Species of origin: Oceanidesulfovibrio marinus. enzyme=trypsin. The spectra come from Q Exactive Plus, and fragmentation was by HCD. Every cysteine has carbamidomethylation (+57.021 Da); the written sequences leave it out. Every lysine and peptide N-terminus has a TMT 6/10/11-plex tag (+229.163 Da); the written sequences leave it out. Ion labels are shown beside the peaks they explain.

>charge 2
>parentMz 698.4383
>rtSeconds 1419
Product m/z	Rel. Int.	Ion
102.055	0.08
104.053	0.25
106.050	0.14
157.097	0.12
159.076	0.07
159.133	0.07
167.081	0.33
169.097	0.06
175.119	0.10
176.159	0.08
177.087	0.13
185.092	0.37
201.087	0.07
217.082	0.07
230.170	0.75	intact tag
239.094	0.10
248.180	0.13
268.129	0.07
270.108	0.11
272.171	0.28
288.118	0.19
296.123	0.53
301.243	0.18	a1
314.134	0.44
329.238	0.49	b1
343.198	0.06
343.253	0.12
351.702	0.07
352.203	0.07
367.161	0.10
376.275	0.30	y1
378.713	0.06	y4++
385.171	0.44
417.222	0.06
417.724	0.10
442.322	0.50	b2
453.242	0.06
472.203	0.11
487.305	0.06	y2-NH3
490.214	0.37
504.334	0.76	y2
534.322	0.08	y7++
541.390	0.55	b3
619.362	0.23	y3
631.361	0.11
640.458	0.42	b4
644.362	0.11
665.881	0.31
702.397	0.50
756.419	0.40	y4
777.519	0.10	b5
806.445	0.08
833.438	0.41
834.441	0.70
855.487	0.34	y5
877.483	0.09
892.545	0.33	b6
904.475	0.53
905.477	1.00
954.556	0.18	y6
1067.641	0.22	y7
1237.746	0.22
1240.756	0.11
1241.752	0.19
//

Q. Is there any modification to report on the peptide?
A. None.

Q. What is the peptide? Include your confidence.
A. VLVVHDQK - very strong, 99%

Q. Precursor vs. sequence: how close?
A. Calc. m/z 698.4398, error -2.2 ppm.

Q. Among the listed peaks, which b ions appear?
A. b1, b2, b3, b4, b5 and b6.